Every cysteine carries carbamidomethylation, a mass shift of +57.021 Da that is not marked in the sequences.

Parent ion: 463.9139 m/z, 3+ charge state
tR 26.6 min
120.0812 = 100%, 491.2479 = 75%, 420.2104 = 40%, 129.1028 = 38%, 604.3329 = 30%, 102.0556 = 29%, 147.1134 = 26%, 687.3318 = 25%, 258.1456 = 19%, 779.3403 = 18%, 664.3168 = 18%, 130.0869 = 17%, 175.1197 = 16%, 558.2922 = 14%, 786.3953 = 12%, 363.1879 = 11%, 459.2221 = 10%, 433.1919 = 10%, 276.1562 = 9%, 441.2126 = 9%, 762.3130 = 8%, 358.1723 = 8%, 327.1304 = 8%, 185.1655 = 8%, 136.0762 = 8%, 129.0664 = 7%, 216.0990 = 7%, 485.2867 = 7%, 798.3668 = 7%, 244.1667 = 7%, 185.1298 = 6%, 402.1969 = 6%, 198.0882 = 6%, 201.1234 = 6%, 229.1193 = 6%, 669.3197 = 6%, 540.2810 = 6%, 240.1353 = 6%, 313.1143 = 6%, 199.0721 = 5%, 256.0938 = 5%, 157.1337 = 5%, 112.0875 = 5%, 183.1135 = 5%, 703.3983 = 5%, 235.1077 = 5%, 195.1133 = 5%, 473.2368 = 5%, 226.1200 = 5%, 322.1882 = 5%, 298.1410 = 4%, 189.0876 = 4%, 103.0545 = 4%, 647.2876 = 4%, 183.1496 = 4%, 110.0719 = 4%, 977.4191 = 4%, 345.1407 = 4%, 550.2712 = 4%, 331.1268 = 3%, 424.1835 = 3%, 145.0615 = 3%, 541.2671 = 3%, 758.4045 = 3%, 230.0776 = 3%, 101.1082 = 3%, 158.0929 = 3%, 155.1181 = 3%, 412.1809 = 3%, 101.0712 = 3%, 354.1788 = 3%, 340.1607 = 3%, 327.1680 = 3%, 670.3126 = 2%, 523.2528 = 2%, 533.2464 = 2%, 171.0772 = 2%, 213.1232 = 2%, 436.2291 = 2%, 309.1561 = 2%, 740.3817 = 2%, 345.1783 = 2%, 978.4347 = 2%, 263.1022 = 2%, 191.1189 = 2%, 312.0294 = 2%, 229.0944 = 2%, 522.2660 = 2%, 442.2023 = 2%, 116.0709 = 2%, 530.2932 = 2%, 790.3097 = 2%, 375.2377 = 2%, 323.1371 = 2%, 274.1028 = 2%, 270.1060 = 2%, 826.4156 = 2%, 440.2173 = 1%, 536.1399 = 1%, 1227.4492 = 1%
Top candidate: KNDTVEVIAGSEK
Est. probability: 99%
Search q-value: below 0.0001
Measured neutral mass: 1388.720 Da
Explained peaks:
mz,ion
101.0712,internal AG-CO
101.1082,a1
102.0556,imm. E
129.0664,internal AG
129.1028,y1-H2O
130.0869,y1-NH3
145.0615,internal GS
147.1134,y1
157.1337,internal IA-CO
171.0772,b3-NH3++
183.1135,internal TV-H2O
185.1298,internal IA
198.0882,internal AGS-H2O
201.1234,internal TV
216.0990,internal AGS
226.1200,b2-NH3
229.1193,internal VE
230.0776,internal ND
256.0938,internal GSE-H2O
258.1456,y2-H2O
274.1028,internal GSE
276.1562,y2
313.1143,internal NDT-H2O
331.1268,internal NDT
340.1607,b3-H2O
345.1407,internal AGSE
345.1783,y3-H2O
358.1723,b3
363.1879,y3
402.1969,y4-H2O
420.2104,y4
441.2126,b4-H2O
459.2221,b4
473.2368,y5-H2O
491.2479,y5
530.2932,a5
540.2810,b5-H2O
541.2671,b5-NH3
558.2922,b5
604.3329,y6
669.3197,b6-H2O
670.3126,b6-NH3
687.3318,b6
703.3983,y7
758.4045,a7
786.3953,b7
Probable co-eluting peptide: FDNNNFR/2 at m/z 463.71, with y1 175.1197, b2 263.1022, y2 322.1882, y3 436.2291, y4 550.2712, y5 664.3168, y6 779.3403

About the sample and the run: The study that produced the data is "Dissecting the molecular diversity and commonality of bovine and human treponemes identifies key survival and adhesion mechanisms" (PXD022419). The sample: material: cell pellet. Protease used: trypsin. Source instrument: Q Exactive.